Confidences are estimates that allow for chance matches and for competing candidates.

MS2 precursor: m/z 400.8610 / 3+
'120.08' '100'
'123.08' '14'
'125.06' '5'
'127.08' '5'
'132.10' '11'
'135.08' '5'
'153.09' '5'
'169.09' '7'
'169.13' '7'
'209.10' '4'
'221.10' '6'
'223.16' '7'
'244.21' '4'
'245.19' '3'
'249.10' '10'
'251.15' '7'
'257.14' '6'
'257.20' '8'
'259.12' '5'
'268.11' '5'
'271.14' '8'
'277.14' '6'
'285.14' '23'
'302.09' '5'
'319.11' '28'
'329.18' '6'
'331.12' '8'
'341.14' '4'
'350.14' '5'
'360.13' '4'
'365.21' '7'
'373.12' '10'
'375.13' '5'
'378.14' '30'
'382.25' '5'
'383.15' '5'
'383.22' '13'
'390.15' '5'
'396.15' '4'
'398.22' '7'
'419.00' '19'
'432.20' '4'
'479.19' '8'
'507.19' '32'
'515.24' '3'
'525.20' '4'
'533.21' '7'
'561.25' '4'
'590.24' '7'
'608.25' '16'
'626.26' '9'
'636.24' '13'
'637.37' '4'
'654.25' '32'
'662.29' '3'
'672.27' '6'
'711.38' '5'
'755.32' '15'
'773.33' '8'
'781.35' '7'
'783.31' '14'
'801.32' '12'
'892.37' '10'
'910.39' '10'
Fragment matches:
120.08  F immonium
507.19  b4-H2O
654.25  b5-H2O
378.14  b3-H2O
801.32  b6-H2O
132.10  y1
398.22  internal-FHI
672.27  b5
382.25  y3
525.20  b4
432.20  internal-FFH
561.25  internal-HEFF
396.15  b3
245.19  y2
Plausible peptides:
1) EEHEFFHIL (prob. 99%)
PTMs: none; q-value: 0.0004; Source protein: CCR4-NOT transcription complex subunit 8 (CNOT8, Q9UFF9); Taxon: Homo sapiens; Neutral mass: 1199.561 Da; Residues whose order the peaks leave open: E1-H3

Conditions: In terms of species, the sample is from Homo sapiens. Recorded for this sample: material: lung tumor tissue; clinical group: non-small cell lung carcinoma; extract: MHC class I immunoprecipitation (W6/32), eluted peptides. The peptides were measured without protease digestion. These spectra were measured on orbitrap.